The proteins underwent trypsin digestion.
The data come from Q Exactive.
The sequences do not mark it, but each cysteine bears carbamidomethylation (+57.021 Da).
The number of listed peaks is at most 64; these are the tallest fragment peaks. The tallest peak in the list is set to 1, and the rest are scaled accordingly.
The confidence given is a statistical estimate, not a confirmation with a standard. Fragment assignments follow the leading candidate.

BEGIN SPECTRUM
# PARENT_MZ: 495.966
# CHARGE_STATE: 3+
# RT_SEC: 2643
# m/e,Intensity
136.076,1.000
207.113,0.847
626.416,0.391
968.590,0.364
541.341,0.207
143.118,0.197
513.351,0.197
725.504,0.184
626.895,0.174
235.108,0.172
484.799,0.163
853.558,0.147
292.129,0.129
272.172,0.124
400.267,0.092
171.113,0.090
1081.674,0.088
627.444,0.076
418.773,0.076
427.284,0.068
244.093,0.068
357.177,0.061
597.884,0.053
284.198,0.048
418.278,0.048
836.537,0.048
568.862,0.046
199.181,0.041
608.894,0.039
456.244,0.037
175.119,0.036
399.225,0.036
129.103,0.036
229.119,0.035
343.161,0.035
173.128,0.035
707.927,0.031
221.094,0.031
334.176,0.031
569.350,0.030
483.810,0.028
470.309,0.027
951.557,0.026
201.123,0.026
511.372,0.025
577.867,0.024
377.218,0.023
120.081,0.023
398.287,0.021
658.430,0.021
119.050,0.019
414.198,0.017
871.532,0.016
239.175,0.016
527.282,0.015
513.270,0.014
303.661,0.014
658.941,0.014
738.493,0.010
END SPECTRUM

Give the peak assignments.
- 136.076: imm. Y
- 143.118: int. GL-CO
- 171.113: int. GL
- 201.123: int. ID-CO
- 207.113: a2
- 221.094: int. YG
- 229.119: int. ID
- 235.108: b2
- 244.093: int. DQ
- 272.172: y2
- 284.198: int. GLI
- 292.129: b3
- 334.176: int. YGL
- 343.161: int. DQV
- 357.177: int. IDQ
- 398.287: int. LKR
- 399.225: int. GLID
- 400.267: y3
- 418.773: y7-NH3²⁺
- 427.284: y7²⁺
- 456.244: int. IDQV
- 484.799: y8²⁺
- 511.372: int. LLKR
- 513.351: y4
- 541.341: y9²⁺
- 597.884: y10²⁺
- 707.927: y12²⁺
- 725.504: y6
- 836.537: y7-NH3
- 853.558: y7
- 951.557: y8-NH3
- 968.590: y8
- 1081.674: y9

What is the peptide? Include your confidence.
AYGLIDQVLLKRP (99%)

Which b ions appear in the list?
b2 and b3.

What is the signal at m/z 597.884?
The peak at m/z 597.884 is y10²⁺: the last 10 residues (LIDQVLLKRP), charge 2+.

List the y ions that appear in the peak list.
y2, y3, y4, y6, y7, y8, y9, y10 and y12.